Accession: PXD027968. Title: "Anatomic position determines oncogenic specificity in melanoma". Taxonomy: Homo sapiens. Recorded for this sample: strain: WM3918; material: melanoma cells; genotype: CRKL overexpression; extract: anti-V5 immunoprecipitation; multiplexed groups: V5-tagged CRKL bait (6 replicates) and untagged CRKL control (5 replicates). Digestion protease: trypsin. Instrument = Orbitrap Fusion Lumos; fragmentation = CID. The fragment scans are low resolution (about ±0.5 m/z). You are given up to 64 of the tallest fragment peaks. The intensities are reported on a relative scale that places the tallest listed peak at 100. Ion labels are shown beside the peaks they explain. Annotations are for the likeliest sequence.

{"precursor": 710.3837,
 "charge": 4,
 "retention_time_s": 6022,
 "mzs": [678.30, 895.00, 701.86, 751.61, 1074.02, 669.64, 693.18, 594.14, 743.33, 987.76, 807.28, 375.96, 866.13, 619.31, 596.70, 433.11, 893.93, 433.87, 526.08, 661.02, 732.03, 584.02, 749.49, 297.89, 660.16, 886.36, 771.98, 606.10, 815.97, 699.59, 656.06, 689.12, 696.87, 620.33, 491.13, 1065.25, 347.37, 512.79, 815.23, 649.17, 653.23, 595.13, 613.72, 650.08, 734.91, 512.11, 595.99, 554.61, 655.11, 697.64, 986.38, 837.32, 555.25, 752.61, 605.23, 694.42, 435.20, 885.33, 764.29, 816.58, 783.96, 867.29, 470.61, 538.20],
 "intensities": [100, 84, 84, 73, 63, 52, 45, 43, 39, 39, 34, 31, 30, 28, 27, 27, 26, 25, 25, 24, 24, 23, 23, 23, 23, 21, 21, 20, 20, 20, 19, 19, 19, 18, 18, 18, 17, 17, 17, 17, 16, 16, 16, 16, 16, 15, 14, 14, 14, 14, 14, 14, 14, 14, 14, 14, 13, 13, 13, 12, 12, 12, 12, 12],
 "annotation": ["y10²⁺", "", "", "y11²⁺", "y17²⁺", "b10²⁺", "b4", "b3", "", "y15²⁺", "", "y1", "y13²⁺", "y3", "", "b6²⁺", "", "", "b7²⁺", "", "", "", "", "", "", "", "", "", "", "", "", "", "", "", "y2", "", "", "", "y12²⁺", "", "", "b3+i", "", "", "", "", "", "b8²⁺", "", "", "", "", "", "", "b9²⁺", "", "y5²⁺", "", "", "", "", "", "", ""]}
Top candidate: [+229.1629]-LNHVGDWGTQFGMLIAHLQDK[+229.1629]
Confidence: 0.99
Lower-ranked matches: none in contention
Modified residues: a TMT 6/10/11-plex tag on the N-terminus and a TMT 6/10/11-plex tag on K21 | Theoretical neutral mass: 2837.5052 Da | Precursor error: +0.2 ppm | Intensity explained: 40% | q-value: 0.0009 | Protein match: Arginine--tRNA ligase, cytoplasmic (RARS1, P54136) | Protein's organism: Homo sapiens | Observed mass: 2837.506 Da | Order not fixed by the main ion series: L1-H3, G5-D6, G12-A16, H17-L18